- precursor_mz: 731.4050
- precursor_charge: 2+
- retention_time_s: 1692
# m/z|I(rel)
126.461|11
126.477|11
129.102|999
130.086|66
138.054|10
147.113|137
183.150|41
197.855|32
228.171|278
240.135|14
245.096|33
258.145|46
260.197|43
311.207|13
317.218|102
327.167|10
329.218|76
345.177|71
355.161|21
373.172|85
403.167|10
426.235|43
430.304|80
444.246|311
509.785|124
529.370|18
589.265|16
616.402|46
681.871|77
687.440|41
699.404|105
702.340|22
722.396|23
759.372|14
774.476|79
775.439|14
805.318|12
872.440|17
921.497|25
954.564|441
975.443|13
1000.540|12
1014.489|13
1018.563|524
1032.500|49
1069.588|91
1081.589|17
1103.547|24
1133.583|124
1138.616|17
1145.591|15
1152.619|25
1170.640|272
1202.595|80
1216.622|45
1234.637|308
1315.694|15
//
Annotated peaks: 129.10 y1-18, 130.09 y1-17, 147.11 y1, 228.17 b2, 240.14 internal ASV-18, 245.10 internal PM[Oxidation], 258.15 internal ASV, 260.20 y2, 311.21 b3-18, 317.22 y3, 327.17 internal KTD-18, 329.22 b3, 345.18 internal KTD, 403.17 internal PM[Oxidation]SA, 426.24 b4-18, 430.30 y4, 444.25 b4, 509.79 y10^2, 529.37 y5, 589.27 internal PM[Oxidation]SASV, 616.40 y6, 681.87 y13^2, 687.44 y7, 699.40 parent-64^2, 722.40 parent-18^2, 774.48 y8, 921.50 y9, 954.56 y10-64, 1000.54 y10-18, 1014.49 b10-18, 1018.56 y10, 1032.50 b10, 1069.59 y11-64, 1081.59 b11-64, 1133.58 y11, 1138.62 b12-64, 1145.59 b11, 1170.64 y12-64, 1202.60 b12, 1216.62 y12-18, 1234.64 y12, 1315.69 b13
Best candidate: VKTDPM[Oxidation]SASVIGIK, 0.99
Calculated monoisotopic mass: 1460.7909 Da
Explained intensity: 93%
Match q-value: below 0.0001
Organism: Sordaria macrospora
Order taken from the database: none

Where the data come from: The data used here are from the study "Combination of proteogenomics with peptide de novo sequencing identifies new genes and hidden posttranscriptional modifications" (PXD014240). Source species: Sordaria macrospora. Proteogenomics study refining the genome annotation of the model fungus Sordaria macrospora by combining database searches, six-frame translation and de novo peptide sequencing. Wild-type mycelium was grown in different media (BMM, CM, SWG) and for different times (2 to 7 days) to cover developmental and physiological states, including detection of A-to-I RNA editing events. The sample: strain: R19027 (wild type); genotype: wild type; genome: PRJNA391581; material: mycelium; time: 7 days; medium: BMM liquid medium; method: trypsin digestion, pH 8. Enzyme: trypsin.